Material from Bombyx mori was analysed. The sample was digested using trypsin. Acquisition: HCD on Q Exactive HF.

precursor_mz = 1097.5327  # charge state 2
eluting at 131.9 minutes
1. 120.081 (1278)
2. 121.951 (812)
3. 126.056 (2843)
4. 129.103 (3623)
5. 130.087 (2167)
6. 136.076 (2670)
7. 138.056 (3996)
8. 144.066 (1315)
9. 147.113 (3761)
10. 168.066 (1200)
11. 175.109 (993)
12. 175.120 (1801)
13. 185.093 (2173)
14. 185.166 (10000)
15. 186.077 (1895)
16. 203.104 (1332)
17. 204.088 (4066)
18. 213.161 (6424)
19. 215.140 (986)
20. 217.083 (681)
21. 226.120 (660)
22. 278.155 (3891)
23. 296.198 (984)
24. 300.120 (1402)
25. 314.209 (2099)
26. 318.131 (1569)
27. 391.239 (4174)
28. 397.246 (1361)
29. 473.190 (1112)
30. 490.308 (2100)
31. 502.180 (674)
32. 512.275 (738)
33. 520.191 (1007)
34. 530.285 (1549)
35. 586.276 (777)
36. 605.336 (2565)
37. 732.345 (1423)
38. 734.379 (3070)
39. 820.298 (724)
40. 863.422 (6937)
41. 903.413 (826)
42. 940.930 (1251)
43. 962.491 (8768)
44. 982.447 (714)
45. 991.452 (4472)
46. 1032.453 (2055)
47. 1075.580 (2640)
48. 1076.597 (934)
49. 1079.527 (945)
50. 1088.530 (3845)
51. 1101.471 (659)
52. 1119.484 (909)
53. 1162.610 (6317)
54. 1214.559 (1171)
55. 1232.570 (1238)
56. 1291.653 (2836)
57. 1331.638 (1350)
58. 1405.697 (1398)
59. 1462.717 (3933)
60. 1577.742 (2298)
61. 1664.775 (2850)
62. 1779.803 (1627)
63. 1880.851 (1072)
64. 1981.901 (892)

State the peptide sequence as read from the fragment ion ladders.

Precursor: m/z 1097.5327; charge: 2+; neutral mass: 2193.051 Da.

For the y series, read from the C-terminus and start from water plus a proton (19.018):
y1 147.113: +128.095 = K
y2 278.155: +131.042 = M
y3 391.239: +113.084 = L/I
y4 490.308: +99.069 = V
y5 605.336: +115.028 = D
y6 734.379: +129.043 = E
y7 863.422: +129.043 = E
y8 962.491: +99.069 = V
y9 1075.580: +113.089 = L/I
y10 1162.610: +87.030 = S
y11 1291.653: +129.043 = E
y12 1405.697: +114.044 = N
y13 1462.717: +57.020 = G
y14 1577.742: +115.025 = D
y15 1664.775: +87.033 = S
y16 1779.803: +115.028 = D
y17 1880.851: +101.048 = T
y18 1981.901: +101.050 = T
The whole peptide (MH+) lies 212.16 above the last y ion, matching tentatively L/I + V, order unknown

From a start of one proton (1.007), the b ions read from the N-terminal end:
b2 213.161: +212.154 = tentatively L/I + V, order unknown
b3 314.209: +101.048 = T
b5 530.285: +216.076 = tentatively D + T, or E + S, order unknown
b7 732.345: +202.060 = tentatively A + M, or D + S, order unknown
b9 903.413: +171.068 = tentatively G + N, order unknown
b10 1032.453: +129.040 = E
b11 1119.484: +87.031 = S
b12 1232.570: +113.086 = L/I
b13 1331.638: +99.068 = V

Putting the steps together: [gap 212.154]TTDSDGNESLVEEDVLMK. This is not a full sequence. Each L may be isoleucine.

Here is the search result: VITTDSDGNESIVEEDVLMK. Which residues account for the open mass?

Gap 212.154 -> VI (212.152)
Its calculated mass is 2193.036 Da, and the precursor gives 2193.051.

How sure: 0.99
Assignments:
147.113 y1
278.155 y2
391.239 y3
490.308 y4
605.336 y5
734.379 y6
863.422 y7
962.491 y8
1075.580 y9
1162.610 y10
1291.653 y11
1405.697 y12
1462.717 y13
1577.742 y14
1664.775 y15
1779.803 y16
1880.851 y17
940.930 y17(2+)
1981.901 y18
991.452 y18(2+)
213.161 b2
314.209 b3
530.285 b5
732.345 b7
903.413 b9
1032.453 b10
1119.484 b11
1232.570 b12
1331.638 b13
129.103 y1-H2O
130.087 y1-NH3
982.447 y18-H2O(2+)
296.198 b3-H2O
397.246 b4-H2O
512.275 b5-H2O
1101.471 b11-H2O
1214.559 b12-H2O
185.166 a2
1088.530 parent-H2O(2+)
175.109 internal TT-CO
185.093 internal TT-H2O
203.104 internal TT
215.140 internal IT
217.083 internal TD
300.120 internal TTD-H2O
318.131 internal TTD
473.190 internal VEED